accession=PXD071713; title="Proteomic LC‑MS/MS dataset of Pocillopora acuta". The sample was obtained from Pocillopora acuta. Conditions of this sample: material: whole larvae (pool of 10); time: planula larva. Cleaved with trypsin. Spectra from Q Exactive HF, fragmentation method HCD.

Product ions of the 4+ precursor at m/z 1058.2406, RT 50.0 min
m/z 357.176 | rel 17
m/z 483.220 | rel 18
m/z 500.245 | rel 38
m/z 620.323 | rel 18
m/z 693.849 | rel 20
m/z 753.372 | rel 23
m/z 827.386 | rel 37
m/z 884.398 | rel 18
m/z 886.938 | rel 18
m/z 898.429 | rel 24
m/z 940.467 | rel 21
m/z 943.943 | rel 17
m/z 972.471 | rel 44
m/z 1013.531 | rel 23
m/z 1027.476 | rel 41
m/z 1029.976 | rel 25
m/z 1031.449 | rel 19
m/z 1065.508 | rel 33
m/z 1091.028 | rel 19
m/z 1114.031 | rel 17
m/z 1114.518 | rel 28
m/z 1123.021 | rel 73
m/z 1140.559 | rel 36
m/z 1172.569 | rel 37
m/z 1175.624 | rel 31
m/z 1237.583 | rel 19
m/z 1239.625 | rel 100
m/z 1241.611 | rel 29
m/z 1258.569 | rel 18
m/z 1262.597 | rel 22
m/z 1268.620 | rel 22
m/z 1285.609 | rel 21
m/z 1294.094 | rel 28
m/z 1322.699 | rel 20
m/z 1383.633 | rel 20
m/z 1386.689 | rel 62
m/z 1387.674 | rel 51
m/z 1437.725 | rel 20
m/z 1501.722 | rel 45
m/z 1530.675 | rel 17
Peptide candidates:
* SLGQNPTEAELQDM[Oxidation]INEVDADGNGTIDFPEFLTM[Oxidation]MARK [tentative]
* SLGQNPTEAELQDM[Oxidation]INEVDADGNGTIDFPEFLTMM[Oxidation]ARK [tentative]
Matched peaks (top candidate):
mz,ion
357.176,int(LQD)
483.220,b(5)-NH3
500.245,b(5)
620.323,y(10)^2
693.849,y(11)^2
753.372,y(6)
827.386,b(8)
886.938,y(15)^2
898.429,b(9)
940.467,y(17)-CH4SO^2
943.943,y(16)^2
972.471,y(17)^2
1013.531,y(8)
1027.476,b(10)
1029.976,y(18)^2
1065.508,y(19)^2
1114.031,y(20)-H2O^2
1114.518,y(20)-NH3^2
1123.021,y(20)^2
1140.559,b(11)
1172.569,y(21)^2
1175.624,y(10)-CH4SO
1239.625,y(10)
1268.620,b(12)
1294.094,y(23)^2
1322.699,y(11)-CH4SO
1383.633,b(13)
1386.689,y(11)
1437.725,y(12)-CH4SO
1501.722,y(12)
1530.675,b(14)